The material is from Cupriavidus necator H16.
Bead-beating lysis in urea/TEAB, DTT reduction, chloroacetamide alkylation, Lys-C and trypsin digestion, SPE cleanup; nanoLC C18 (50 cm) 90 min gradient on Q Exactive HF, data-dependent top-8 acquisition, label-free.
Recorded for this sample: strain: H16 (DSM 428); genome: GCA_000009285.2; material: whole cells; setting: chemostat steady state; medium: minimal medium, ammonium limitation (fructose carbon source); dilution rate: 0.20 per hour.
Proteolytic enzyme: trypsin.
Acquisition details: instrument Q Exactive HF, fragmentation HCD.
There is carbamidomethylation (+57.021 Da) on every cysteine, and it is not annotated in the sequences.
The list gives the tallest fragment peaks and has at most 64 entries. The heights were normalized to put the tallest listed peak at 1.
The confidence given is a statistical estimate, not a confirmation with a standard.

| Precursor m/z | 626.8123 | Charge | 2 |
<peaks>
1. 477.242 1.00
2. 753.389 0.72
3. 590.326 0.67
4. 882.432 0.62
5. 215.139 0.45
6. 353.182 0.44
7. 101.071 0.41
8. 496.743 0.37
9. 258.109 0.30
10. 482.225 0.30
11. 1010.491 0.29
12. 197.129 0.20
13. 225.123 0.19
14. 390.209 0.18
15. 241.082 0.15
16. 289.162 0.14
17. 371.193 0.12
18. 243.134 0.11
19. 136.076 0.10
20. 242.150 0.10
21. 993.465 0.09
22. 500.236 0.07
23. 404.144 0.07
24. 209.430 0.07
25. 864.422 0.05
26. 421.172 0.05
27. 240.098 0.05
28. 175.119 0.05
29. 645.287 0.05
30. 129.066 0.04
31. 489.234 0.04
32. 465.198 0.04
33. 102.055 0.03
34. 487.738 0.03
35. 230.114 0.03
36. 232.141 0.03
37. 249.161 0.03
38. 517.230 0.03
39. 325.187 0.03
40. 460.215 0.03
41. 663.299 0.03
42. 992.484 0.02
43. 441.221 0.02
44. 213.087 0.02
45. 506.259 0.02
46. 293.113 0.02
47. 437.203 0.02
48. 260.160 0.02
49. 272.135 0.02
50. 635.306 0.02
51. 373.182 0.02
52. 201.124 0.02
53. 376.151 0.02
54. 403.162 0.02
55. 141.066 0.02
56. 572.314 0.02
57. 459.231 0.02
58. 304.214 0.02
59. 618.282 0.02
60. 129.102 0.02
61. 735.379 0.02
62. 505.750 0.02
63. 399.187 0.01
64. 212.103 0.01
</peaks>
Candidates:
1) ELQEYISTGGR (confidence 99%)
Calculated mass: 1251.6095 Da | Precursor mass error: +0.4 ppm | Backbone bonds with an ion: 9 of 10 | Protein: Cyclic nucleotide-binding domain-containing protein (hoxI, Q79IN9) | Organism: Cupriavidus necator | Observed mass: 1251.610 Da | Residues the ladder does not order: E1-L2
Fragment ions:
ion	m/z
Imm-Q	101.071
a1	102.055
Imm-Y	136.076
y1	175.119
internal-IS	201.124
a2	215.139
b2-H2O	225.123
internal-QE-CO	230.114
y2	232.141
internal-QE-H2O	240.098
internal-LQ	242.150
b2	243.134
internal-QE	258.109
y3-NH3	272.135
y3	289.162
internal-EY	293.113
b3-H2O	353.182
b3	371.193
y4-NH3	373.182
y4	390.209
internal-QEY-H2O	403.162
internal-QEY	421.172
y5-H2O	459.231
y5-NH3	460.215
y5	477.242
b4-H2O	482.225
y9-H2O²⁺	496.743
b4	500.236
y9²⁺	505.750
y6-H2O	572.314
y6	590.326
a5	635.306
b5-H2O	645.287
b5	663.299
y7-H2O	735.379
y7	753.389
y8-H2O	864.422
y8	882.432
y9-H2O	992.484
y9-NH3	993.465
y9	1010.491